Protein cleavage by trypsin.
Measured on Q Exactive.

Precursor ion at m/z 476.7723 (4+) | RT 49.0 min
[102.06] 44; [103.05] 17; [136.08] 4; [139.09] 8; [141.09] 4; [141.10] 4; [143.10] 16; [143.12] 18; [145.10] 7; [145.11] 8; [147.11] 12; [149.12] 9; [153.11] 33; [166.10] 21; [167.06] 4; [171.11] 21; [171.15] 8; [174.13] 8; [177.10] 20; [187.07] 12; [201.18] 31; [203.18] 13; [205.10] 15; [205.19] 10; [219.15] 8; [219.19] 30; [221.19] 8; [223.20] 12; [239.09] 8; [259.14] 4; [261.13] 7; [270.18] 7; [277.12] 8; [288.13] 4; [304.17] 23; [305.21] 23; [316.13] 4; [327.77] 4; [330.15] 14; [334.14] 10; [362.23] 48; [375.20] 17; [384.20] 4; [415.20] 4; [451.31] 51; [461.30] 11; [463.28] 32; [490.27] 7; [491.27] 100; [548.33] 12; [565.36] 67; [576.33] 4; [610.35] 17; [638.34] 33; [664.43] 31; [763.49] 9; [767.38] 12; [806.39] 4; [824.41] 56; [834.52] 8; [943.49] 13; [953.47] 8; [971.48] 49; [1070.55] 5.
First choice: (+304.21)-GEFEGFVAVVNK(+304.21)
Match confidence: high
PTMs: an iTRAQ 8-plex tag on the N-terminus and an iTRAQ 8-plex tag on K12
Molecular formula: C74[13C]14H138N20[15N]2O24
Calculated monoisotopic mass: 1903.0665 Da
Precursor mass error: -3.3 ppm
Bonds covered: 11 of 11
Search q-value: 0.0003
Neutral mass: 1903.060 Da
Stretches of unproven order: none
Fragment ions:
102.06 immonium E
143.12 internal-VA-CO
171.11 internal-VA
177.10 internal-GF-CO
187.07 internal-EG
205.10 internal-GF
270.18 internal-VAV
277.12 internal-EF
304.17 internal-GFV
305.21 cleaved tag
334.14 internal-FEG
362.23 b1
375.20 internal-GFVA
451.31 y1
463.28 a2
491.27 b2
548.33 y2-NH3
565.36 y2
610.35 a3
638.34 b3
664.43 y3
763.49 y4
767.38 b4
806.39 b5-H2O
824.41 b5
834.52 y5
953.47 b6-H2O
971.48 b6